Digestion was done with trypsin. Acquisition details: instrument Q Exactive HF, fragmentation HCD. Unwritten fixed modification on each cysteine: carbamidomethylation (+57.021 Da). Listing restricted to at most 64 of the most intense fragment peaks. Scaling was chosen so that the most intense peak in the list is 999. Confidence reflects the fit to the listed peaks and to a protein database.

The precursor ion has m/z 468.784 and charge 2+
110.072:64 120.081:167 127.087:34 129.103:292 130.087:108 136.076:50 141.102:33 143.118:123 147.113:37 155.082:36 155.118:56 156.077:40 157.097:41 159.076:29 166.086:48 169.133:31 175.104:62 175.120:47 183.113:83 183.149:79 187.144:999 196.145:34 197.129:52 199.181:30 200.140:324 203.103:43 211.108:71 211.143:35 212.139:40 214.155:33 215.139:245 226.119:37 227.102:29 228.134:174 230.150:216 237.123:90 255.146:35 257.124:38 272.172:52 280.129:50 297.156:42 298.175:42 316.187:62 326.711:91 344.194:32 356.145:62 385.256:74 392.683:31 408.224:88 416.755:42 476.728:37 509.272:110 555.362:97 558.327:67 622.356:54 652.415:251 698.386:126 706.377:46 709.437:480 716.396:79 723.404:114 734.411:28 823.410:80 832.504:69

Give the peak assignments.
{"175.120": "y1", "200.140": "a2", "211.108": "b2-NH3", "228.134": "b2", "255.146": "y2-NH3", "272.172": "y2", "326.711": "y6++", "385.256": "y3", "555.362": "y5", "652.415": "y6", "709.437": "y7"}

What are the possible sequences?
{"NLGPGILPR": "99%"}

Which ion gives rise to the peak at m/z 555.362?
What appears at m/z 555.362 is y5, namely the last 5 residues (GILPR), charge 1+.

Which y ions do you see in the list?
y1, y2, y3, y5, y6 and y7.

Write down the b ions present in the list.
b2.